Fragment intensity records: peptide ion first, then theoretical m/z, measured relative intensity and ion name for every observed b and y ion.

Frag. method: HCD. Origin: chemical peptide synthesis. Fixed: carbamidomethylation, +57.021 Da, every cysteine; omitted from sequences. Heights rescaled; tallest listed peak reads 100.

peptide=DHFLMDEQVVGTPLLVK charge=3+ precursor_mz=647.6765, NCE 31
[147.113]=18 <y1>
[180.136]=1 <y3++>
[246.181]=9 <y2>
[253.093]=24 <b2>
[257.126]=4 <b4++>
[285.205]=4 <y5++>
[335.729]=3 <y6++>
[359.265]=14 <y3>
[380.160]=9 <b6++>
[400.162]=37 <b3>
[444.681]=11 <b7++>
[472.349]=2 <y4>
[508.711]=5 <b8++>
[513.246]=51 <b4>
[558.245]=8 <b9++>
[569.402]=53 <y5>
[644.286]=36 <b5>
[649.372]=2 <y12++>
[670.450]=14 <y6>
[714.892]=2 <y13++>
[727.471]=100 <y7>
[735.340]=1 <b13++>
[759.313]=52 <b6>
[826.540]=98 <y8>
[848.424]=2 <b15++>
[888.356]=36 <b7>
[913.498]=3 <y16++>
[925.608]=22 <y9>
[1016.414]=65 <b8>
[1115.483]=19 <b9>

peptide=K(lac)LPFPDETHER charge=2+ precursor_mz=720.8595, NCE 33
[175.119]=29 <y1>
[304.162]=2 <y2>
[314.207]=11 <b2>
[336.159]=1 <y5++>
[393.672]=1 <y6++>
[411.260]=4 <b3>
[441.220]=2 <y3>
[442.199]=27 <y7++>
[515.733]=9 <y8++>
[542.268]=6 <y4>
[558.329]=1 <b4>
[564.259]=9 <y9++>
[620.801]=1 <y10++>
[671.311]=17 <y5>
[786.338]=6 <y6>
[883.390]=84 <y7>
[1030.459]=11 <y8>
[1127.512]=100 <y9>
[1240.596]=2 <y10>

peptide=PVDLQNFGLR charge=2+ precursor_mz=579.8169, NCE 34
[175.119]=10 <y1>
[197.128]=14 <b2>
[288.203]=1 <y2>
[312.155]=33 <b3>
[345.224]=5 <y3>
[425.239]=4 <b4>
[492.293]=7 <y4>
[553.298]=1 <b5>
[606.336]=16 <y5>
[667.341]=1 <b6>
[734.394]=25 <y6>
[847.478]=30 <y7>
[962.505]=100 <y8>
[1061.574]=33 <y9>

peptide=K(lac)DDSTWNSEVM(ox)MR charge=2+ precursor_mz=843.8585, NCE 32
[175.119]=100 <y1>
[306.159]=22 <y2>
[316.150]=89 <b2>
[431.177]=82 <b3>
[453.195]=31 <y3>
[518.209]=23 <b4>
[552.263]=42 <y4>
[619.257]=5 <b5>
[681.306]=24 <y5>
[768.338]=57 <y6>
[805.336]=1 <b6>
[882.381]=82 <y7>
[919.379]=1 <b7>
[1068.460]=90 <y8>
[1135.454]=8 <b9>
[1169.508]=11 <y9>
[1371.567]=12 <y11>
[1486.594]=30 <y12>

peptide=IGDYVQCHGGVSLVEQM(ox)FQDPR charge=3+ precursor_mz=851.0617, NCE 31
[171.113]=7 <b2>
[175.119]=19 <y1>
[272.172]=100 <y2>
[286.140]=13 <b3>
[387.199]=5 <y3>
[449.203]=7 <b4>
[515.257]=2 <y4>
[548.271]=6 <b5>
[583.269]=8 <y9++>
[662.326]=8 <y5>
[676.330]=2 <b6>
[807.883]=1 <b15++>
[871.912]=20 <b16++>
[937.420]=12 <y7>
[1030.441]=1 <b9>
[1051.991]=1 <y18++>
[1066.462]=11 <y8>
[1082.993]=1 <b19++>
[1133.523]=1 <y19++>
[1165.531]=10 <y9>
[1273.563]=2 <b12>
[1365.647]=3 <y11>
[1386.647]=1 <b13>
[1464.715]=1 <y12>
[1614.758]=1 <b15>
[1889.852]=1 <b17>

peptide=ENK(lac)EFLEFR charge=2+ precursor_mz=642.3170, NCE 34
[175.119]=26 <y1>
[244.093]=4 <b2>
[322.187]=61 <y2>
[444.209]=13 <b3>
[451.230]=42 <y3>
[520.774]=2 <y7++>
[564.314]=46 <y4>
[573.251]=1 <b4>
[577.796]=7 <y8++>
[711.382]=100 <y5>
[840.425]=85 <y6>
[1040.541]=35 <y7>
[1154.584]=2 <y8>